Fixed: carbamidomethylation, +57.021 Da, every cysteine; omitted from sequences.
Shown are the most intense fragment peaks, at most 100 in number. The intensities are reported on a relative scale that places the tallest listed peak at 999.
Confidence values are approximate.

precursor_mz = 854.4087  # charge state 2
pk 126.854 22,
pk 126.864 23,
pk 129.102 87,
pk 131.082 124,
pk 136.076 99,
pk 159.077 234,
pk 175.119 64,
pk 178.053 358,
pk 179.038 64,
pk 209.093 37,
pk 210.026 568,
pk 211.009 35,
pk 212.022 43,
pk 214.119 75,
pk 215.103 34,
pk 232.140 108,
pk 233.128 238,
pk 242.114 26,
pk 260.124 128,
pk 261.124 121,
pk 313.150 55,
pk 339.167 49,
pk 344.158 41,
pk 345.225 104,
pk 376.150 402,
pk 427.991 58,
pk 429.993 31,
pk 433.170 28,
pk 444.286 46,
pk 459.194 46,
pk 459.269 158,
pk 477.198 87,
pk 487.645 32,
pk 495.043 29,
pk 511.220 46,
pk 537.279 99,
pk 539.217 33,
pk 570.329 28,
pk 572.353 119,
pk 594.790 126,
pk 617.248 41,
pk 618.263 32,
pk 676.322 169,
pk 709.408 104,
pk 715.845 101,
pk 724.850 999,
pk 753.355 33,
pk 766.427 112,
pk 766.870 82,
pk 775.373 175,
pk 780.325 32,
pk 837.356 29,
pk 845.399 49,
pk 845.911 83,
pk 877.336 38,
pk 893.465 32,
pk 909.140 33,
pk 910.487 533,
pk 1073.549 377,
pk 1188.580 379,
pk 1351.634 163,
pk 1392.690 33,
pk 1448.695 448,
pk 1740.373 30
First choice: SATPYDYGSGHLNLGR
Confidence: very high
Molecular formula: C74H110N22O25 | Theoretical neutral mass: 1706.8012 Da | Matched intensity: 73% | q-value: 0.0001 | Source protein: Subtilisin-like protease SBT1.6 (SBT1.6, O49607) | Position in protein: 589-604 | Neutral mass: 1706.803 Da | Stretches of unproven order: S1-A2, G8-S9
Fragment assignments: a2 = 131.08; Imm-Y = 136.08; b2 = 159.08; y1 = 175.12; y2 = 232.14; int PY-CO = 233.13; b3-H2O = 242.11; b3 = 260.12; int PY = 261.12; b4-H2O = 339.17; y3 = 345.23; int PYD = 376.15; y4 = 459.27; int TPYD = 477.20; y10++ = 537.28; int PYDY = 539.22; y5 = 572.35; y11++ = 594.79; y12++ = 676.32; y6 = 709.41; y13-H2O++ = 715.85; y13++ = 724.85; y7 = 766.43; y14++ = 775.37; b7-H2O = 780.33; parent-H2O++ = 845.40; y9-NH3 = 893.47; y9 = 910.49; y10 = 1073.55; y11 = 1188.58; y12 = 1351.63; y13 = 1448.70

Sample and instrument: The biological source of the sample is Arabidopsis thaliana. Digestion enzyme: trypsin. Data were collected on Q Exactive.